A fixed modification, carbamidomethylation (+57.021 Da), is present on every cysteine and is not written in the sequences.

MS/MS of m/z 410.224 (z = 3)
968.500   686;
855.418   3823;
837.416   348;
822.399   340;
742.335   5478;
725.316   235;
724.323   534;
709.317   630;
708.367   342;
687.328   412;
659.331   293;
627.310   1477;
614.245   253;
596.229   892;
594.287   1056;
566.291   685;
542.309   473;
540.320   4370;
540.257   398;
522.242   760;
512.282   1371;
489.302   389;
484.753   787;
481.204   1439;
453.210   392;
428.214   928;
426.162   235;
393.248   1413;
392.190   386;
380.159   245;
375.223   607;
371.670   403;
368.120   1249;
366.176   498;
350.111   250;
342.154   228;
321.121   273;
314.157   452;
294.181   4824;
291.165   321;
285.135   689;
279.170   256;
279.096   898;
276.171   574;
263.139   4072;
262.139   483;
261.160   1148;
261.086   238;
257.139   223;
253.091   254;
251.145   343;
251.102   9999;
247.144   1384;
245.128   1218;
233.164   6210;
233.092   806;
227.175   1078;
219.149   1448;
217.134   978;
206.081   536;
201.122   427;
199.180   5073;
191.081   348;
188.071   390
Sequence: FILLDDHLDK
Probability: 99%
Other contenders: none close
PTMs: none; Chemical formula: C57H89N13O17; Monoisotopic mass: 1227.6499 Da; Share of listed intensity explained: 35%; Cleavages seen: 7 of 9; Source protein: NYN domain-containing protein (aq_200, O66579); Location: 163-172; Organism: Aquifex aeolicus; Measured neutral mass: 1227.650 Da
Ion assignments: 262.139 -> y(2) | 375.223 -> y(3) | 512.282 -> y(4) | 627.310 -> y(5) | 314.157 -> y(5)++ | 742.335 -> y(6) | 371.670 -> y(6)++ | 855.418 -> y(7) | 428.214 -> y(7)++ | 968.500 -> y(8) | 484.753 -> y(8)++ | 261.160 -> b(2) | 724.323 -> y(6)-H2O | 837.416 -> y(7)-H2O | 233.164 -> a(2) | 366.176 -> int. DHL | 368.120 -> int. DDH | 481.204 -> int. LDDH

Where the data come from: Material from Aquifex aeolicus was analysed. Recorded for this sample: strain: VF5; material: cells; medium: SME mineral medium with thiosulfate under H2/CO2; time: late exponential phase; extract: total protein extract (5% SDS), S-Trap digestion. Proteins were subjected to digestion with trypsin. How were the spectra acquired? On Q Exactive, using HCD.